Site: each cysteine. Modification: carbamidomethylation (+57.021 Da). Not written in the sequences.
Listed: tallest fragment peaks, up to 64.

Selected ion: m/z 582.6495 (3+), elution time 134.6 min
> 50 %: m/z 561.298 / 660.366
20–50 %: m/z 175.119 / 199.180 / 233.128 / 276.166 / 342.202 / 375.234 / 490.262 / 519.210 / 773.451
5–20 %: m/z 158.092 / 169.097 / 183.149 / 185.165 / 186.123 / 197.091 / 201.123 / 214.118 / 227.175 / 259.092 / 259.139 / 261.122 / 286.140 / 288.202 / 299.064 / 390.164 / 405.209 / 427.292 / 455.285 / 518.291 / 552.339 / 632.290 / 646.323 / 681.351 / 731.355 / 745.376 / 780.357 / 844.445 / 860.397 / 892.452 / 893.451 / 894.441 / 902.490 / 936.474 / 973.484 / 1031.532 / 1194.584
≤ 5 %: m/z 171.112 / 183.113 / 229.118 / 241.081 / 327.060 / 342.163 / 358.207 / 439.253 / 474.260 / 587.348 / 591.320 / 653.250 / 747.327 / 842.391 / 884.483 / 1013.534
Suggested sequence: ILDLPYEELVADVTR (prob. 99%)
Precursor error: +1.1 ppm | Intensity explained: 80% | Bonds covered: 13 of 14 | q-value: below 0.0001 | From protein: TPR/sulfotransferase domain protein (SPO2903, Q5LPE5) | Species: Ruegeria pomeroyi | Residues whose order the peaks leave open: none
Fragment matches: y5 561.298, y6 660.366, y3 375.234, y4 490.262, b3 342.202, a2 199.180, int(PYEE) 519.210, y1 175.119, y2 276.166, int(PY-CO) 233.128, y7 773.451, int(PYE) 390.164, b8 973.484, int(PY) 261.122, b2 227.175, int(PYEEL) 632.290, y9 1031.532, y8 902.490, y2-NH3 259.139, b4 455.285, int(VT) 201.123, int(VAD) 286.140, int(EE) 259.092, int(PYEELV) 731.355, a4 427.292, y1-NH3 158.092, b5 552.339, y11++ 646.323, b7 844.445, int(VA) 171.112, int(EE-H2O) 241.081, y8-H2O 884.483, int(LDLP) 439.253, y9-H2O 1013.534, y3-NH3 358.207, int(VT-H2O) 183.113, int(LD) 229.118

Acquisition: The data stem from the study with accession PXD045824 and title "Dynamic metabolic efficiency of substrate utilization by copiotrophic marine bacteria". Organisms in this study: Alteromonas macleodii and Ruegeria pomeroyi DSS-3. enzyme=trypsin. Acquisition instrument: Orbitrap Fusion.